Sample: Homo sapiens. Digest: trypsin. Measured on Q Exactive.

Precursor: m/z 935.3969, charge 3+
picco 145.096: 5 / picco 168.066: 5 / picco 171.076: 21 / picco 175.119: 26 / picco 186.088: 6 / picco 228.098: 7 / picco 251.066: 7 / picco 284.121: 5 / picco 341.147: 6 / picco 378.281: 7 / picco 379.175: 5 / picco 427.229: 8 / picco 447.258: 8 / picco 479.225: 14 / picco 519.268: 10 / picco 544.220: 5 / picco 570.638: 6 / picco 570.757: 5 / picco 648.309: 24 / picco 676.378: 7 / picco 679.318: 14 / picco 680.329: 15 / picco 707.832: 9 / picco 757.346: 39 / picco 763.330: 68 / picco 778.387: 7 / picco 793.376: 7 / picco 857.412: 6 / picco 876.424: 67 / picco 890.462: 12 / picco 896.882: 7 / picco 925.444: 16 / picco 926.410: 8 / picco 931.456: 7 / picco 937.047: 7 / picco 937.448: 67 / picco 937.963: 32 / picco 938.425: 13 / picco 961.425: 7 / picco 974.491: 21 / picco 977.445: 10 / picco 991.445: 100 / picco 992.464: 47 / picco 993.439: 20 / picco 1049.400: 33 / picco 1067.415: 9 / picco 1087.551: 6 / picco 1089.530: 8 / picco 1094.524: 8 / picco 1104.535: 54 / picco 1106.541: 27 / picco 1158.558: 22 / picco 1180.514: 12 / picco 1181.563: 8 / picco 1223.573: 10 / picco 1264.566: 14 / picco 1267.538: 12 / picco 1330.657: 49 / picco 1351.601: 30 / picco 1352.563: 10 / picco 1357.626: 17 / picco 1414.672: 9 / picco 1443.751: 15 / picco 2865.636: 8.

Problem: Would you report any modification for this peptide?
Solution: Yes. Reportable: carbamidomethylation on C16 and carbamidomethylation on C22.

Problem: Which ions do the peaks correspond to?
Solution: [(175.12, "y(1)"), (519.27, "y(4)"), (648.31, "y(5)"), (763.33, "y(6)"), (876.42, "y(7)"), (991.45, "y(8)"), (1104.54, "y(9)"), (1264.57, "y(10)"), (1351.60, "y(11)"), (544.22, "b(5)"), (1067.42, "b(10)"), (1267.54, "b(12)"), (1049.40, "b(10)-H2O")]

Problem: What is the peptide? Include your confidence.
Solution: SGFHDDGTYSLSGESC(cam)IDIDEC(cam)ALR (confidence 99%)

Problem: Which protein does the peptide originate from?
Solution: Protein kinase C-binding protein NELL1 (NELL1, Q92832), residues 579 to 603.

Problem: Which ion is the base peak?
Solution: m/z 991.445: y(8), the last 8 residues (DIDECALR), charge 1+.

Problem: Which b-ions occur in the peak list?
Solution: b5, b10 and b12.